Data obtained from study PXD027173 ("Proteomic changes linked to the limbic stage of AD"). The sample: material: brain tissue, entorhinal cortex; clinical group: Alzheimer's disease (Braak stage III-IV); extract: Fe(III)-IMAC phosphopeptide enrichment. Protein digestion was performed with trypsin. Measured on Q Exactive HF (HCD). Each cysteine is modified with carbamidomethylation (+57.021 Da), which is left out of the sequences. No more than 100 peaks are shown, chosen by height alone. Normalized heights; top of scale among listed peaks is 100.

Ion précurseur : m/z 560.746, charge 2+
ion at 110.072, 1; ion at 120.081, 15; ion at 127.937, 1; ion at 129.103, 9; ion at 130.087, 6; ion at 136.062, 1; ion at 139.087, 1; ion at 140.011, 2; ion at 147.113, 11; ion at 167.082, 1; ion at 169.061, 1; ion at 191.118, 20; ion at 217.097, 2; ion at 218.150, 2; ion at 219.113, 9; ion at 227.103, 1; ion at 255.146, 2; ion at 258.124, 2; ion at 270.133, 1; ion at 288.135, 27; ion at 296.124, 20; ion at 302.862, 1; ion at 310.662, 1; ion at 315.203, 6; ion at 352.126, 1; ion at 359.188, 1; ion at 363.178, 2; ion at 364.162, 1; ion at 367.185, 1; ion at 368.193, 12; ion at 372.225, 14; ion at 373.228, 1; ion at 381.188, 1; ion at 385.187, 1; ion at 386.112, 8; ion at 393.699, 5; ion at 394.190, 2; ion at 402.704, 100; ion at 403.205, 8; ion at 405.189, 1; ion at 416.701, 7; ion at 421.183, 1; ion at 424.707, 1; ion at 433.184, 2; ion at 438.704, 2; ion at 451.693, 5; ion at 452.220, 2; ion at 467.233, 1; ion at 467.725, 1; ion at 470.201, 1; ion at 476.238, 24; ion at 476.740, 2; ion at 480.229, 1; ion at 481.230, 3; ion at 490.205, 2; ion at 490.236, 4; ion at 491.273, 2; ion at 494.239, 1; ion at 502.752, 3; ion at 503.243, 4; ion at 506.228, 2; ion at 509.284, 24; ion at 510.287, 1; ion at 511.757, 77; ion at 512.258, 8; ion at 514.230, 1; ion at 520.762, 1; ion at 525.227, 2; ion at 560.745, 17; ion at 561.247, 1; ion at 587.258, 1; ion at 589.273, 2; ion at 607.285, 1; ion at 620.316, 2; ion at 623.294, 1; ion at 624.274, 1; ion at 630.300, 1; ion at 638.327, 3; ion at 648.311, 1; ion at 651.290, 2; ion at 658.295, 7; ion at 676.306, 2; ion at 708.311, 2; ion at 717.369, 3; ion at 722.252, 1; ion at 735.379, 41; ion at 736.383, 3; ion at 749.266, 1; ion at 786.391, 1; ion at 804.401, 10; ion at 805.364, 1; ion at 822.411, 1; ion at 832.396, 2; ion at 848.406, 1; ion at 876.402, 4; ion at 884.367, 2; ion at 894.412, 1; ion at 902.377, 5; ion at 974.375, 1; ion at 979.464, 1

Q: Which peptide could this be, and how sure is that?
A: AFS[+79.9663]PEHGPAK (high)

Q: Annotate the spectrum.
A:
m/z 110.072: immonium H
m/z 120.081: immonium F
m/z 129.103: y1-H2O
m/z 130.087: y1-NH3
m/z 147.113: y1
m/z 191.118: a2
m/z 218.150: y2
m/z 219.113: b2
m/z 227.103: PE internal
m/z 255.146: y5 2+
m/z 288.135: b3-H3PO4
m/z 310.662: y6-H2O 2+
m/z 315.203: y3
m/z 359.188: y7-H2O 2+
m/z 363.178: HGPA internal
m/z 364.162: PEH internal
m/z 368.193: y7 2+
m/z 372.225: y4
m/z 373.228: y4 isotope
m/z 385.187: b4-H3PO4
m/z 386.112: b3
m/z 402.704: y8-H3PO4 2+
m/z 403.205: y8-H3PO4 2+ isotope
m/z 421.183: PEHG internal
m/z 438.704: b9-H3PO4 2+
m/z 451.693: y8 2+
m/z 476.238: y9-H3PO4 2+
m/z 476.740: y9-H3PO4 2+ isotope
m/z 509.284: y5
m/z 510.287: y5 isotope
m/z 511.757: p-H3PO4 2+
m/z 512.258: p-H3PO4 2+ isotope
m/z 514.230: b5-H3PO4
m/z 525.227: y9 2+
m/z 560.745: p 2+
m/z 561.247: p 2+ isotope
m/z 589.273: PEHGPA internal
m/z 620.316: y6-H2O
m/z 638.327: y6
m/z 651.290: b6-H3PO4
m/z 708.311: b7-H3PO4
m/z 717.369: y7-H2O
m/z 735.379: y7
m/z 736.383: y7 isotope
m/z 749.266: b6
m/z 804.401: y8-H3PO4
m/z 805.364: b8-H3PO4
m/z 876.402: b9-H3PO4
m/z 884.367: y8-H2O
m/z 902.377: y8
m/z 974.375: b9

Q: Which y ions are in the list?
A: y1, y2, y3, y4, y5, y6, y7, y8 and y9.